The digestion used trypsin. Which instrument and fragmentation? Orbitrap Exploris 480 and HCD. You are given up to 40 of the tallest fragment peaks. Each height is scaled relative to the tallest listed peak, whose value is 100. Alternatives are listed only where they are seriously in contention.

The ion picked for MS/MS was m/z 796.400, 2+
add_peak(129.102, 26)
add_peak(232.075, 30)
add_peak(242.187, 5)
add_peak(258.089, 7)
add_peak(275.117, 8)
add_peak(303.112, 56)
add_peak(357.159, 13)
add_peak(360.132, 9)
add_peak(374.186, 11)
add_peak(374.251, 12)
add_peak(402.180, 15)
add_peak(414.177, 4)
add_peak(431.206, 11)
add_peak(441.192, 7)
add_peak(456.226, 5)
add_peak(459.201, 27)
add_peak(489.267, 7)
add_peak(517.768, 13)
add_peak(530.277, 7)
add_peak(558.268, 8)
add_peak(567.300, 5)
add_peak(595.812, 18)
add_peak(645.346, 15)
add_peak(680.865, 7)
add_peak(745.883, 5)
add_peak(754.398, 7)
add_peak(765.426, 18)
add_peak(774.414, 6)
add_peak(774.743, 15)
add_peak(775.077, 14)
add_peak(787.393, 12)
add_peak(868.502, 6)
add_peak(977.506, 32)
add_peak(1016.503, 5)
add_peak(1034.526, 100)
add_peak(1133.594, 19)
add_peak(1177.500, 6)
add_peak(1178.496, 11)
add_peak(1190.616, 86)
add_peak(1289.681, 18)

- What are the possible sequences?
  CGAAVGVGPDYLDRAK
Confidence: 99%
Lower-ranked matches: none found

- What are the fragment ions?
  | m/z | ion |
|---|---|
| 1034.526 | y9 |
| 1190.616 | y11 |
| 303.112 | b4 |
| 977.506 | y8 |
| 232.075 | b3 |
| 459.201 | b6 |
| 129.102 | y1-H2O |
| 1133.594 | y10 |
| 595.812 | y11^2 |
| 765.426 | y6 |
| 1289.681 | y12 |
| 645.346 | y12^2 |
| 402.180 | b5 |
| 517.768 | y9^2 |
| 787.393 | p-H2O^2 |
| 374.251 | y3 |
| 374.186 | a5 |
| 431.206 | a6 |
| 275.117 | a4 |
| 558.268 | b7 |
| 530.277 | a7 |
| 680.865 | y13^2 |
| 441.192 | b6-H2O |
| 567.300 | y10^2 |